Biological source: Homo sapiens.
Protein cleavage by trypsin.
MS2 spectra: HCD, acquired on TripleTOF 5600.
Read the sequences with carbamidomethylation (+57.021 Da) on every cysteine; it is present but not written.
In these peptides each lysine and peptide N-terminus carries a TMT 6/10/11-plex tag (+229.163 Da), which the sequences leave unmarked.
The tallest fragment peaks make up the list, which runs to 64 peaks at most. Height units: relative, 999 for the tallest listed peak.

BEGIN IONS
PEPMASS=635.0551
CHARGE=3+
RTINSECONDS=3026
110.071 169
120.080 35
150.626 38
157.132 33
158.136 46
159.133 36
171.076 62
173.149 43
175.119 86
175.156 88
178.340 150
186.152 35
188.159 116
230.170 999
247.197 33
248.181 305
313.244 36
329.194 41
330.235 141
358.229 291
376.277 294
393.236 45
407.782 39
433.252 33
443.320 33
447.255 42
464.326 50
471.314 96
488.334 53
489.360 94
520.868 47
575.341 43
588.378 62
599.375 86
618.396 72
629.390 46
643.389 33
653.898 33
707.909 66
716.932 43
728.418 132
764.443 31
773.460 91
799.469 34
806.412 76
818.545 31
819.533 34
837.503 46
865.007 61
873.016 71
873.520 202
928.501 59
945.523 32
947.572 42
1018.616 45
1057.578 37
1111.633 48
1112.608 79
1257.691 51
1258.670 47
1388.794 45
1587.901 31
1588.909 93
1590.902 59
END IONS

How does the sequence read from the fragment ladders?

For the precursor at m/z 635.0551 in charge state 3+, the neutral mass is 1902.143 Da.

Stepping through the y ions from the C-terminus, beginning from water plus a proton (19.018):
y1 376.277: +357.259 = K(+229.16)
y2 489.360: +113.083 = L/I
y3 618.396: +129.036 = E
Subtracting the last y ion from MH+: 1284.75 = an unresolved gap

b ions read from the N-terminal end; the starting point is a proton (1.007):
b1 358.229: +357.222 = Q with the terminal +229.16
b2 471.314: +113.085 = L/I
b3 599.375: +128.061 = Q
b4 728.418: +129.043 = E
b6 928.501: +200.083 = perhaps A + E (order unknown)

Joining the ladders at b 928.501 and y 618.396: 357.26 = K(+229.16)

Partial sequence: QLQE(200.083 Da)KELK. I and L are not distinguished.

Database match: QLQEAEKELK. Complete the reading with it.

AE accounts for the 200.083 gap (calc. 200.080).
Total: 1902.139 Da calculated, 1902.143 Da from the precursor.

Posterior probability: 0.99
Labelled peaks: intact tag (230.17), a1 (330.24), b1 (358.23), y1 (376.28), a2 (443.32), b2 (471.31), y4^2+ (488.33), y2 (489.36), y6^2+ (588.38), b3 (599.38), y3 (618.40), p-NH3^3+ (629.39), b7^2+ (643.39), b8^2+ (707.91), y8^2+ (716.93), b4 (728.42), b9^2+ (764.44), y9^2+ (773.46), b6 (928.50)